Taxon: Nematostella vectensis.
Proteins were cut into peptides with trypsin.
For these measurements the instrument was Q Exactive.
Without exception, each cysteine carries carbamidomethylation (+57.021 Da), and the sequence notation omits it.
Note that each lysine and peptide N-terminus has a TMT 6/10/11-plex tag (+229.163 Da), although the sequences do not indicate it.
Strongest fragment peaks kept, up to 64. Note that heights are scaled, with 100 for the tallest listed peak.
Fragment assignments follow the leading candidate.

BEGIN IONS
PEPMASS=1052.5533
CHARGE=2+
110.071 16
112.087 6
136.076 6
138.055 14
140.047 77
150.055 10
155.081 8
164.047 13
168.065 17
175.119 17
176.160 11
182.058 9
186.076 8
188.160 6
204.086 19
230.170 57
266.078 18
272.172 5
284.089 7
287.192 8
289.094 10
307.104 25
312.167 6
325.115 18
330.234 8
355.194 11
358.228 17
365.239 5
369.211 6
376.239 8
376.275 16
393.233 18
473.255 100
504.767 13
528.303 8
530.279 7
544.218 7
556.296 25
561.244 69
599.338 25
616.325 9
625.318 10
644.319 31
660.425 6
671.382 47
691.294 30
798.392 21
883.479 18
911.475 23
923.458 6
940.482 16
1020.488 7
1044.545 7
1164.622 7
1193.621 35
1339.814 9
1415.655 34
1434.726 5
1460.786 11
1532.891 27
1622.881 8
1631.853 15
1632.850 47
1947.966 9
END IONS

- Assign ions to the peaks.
  175.12 = y1+ | 272.17 = y2+ | 671.38 = y7+ | 940.48 = y10+ | 1193.62 = y13+ | 1460.79 = y16+ | 1631.85 = y18+ | 287.19 = b1+ | 358.23 = b2+ | 473.26 = b3+ | 530.28 = b4+ | 644.32 = b5+ | 798.39 = b7+ | 911.48 = b8+ | 1164.62 = b11+ | 312.17 = y3-NH3+ | 923.46 = y10-NH3+ | 330.23 = a2+ | 616.33 = a5+ | 883.48 = a8+ | 369.21 = int(LTGP) | 112.09 = imm R-NH3 | 230.17 = whole tag

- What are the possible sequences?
  GAN[Deamidated]GNPGIPGVPGDAGLTGPR - 99%

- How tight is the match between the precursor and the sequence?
  m/z calculated: 1052.5529. Resulting error: +0.4 ppm.

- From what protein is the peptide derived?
  Fibrillar collagen NC1 domain-containing protein (NEMVEDRAFT_v1g205652, A7S288), residues 698 to 718.

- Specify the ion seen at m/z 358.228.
  m/z 358.228 is due to b2+, that is, the first 2 residues (GA), charge 1+.

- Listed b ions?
  b1, b2, b3, b4, b5, b7, b8 and b11.